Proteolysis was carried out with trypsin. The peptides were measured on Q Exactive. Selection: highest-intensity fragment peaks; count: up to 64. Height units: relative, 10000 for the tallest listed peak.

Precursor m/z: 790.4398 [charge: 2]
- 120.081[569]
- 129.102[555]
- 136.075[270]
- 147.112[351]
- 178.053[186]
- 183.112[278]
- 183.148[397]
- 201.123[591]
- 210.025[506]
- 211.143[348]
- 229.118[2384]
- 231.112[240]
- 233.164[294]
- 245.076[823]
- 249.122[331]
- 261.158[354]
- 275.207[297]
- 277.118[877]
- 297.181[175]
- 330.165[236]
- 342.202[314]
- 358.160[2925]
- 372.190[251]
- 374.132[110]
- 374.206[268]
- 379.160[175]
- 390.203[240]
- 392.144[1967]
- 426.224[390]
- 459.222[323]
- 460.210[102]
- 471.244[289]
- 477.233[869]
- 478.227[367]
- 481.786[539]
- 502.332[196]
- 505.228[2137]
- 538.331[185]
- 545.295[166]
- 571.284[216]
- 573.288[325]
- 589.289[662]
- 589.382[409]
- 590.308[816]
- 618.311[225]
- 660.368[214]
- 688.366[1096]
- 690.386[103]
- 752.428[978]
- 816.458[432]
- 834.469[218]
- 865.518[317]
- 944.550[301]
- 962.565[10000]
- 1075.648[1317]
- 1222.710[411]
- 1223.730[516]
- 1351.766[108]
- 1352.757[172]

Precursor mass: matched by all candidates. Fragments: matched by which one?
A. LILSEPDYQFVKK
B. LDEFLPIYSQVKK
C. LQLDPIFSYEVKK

Final answer: B, LDEFLPIYSQVKK. Totals of matched b and y ions: 2 for A, 15 for B and 2 for C.

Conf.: 99%
Peak annotations: {"y1": 147.112, "y2": 275.207, "y4": 502.332, "y6": 752.428, "y7": 865.518, "y8": 962.565, "y8++": 481.786, "y9": 1075.648, "y9++": 538.331, "y10": 1222.710, "y11": 1351.766, "b2": 229.118, "b3": 358.160, "b4": 505.228, "b5": 618.311, "y1-H2O": 129.102, "y8-H2O": 944.550, "a2": 201.123, "a3": 330.165, "a4": 477.233, "internal LP-CO": 183.148, "internal LP": 211.143, "internal FL-CO": 233.164, "internal DE": 245.076, "internal EF-CO": 249.122, "internal FL": 261.158, "internal EF": 277.118, "internal EFL-H2O": 372.190, "internal DEF-H2O": 374.132, "internal PIY": 374.206, "internal YSQ": 379.160, "internal EFL": 390.203, "internal DEF": 392.144, "internal YSQV": 478.227, "internal PIYSQV": 688.366, "F immonium": 120.081, "Y immonium": 136.075}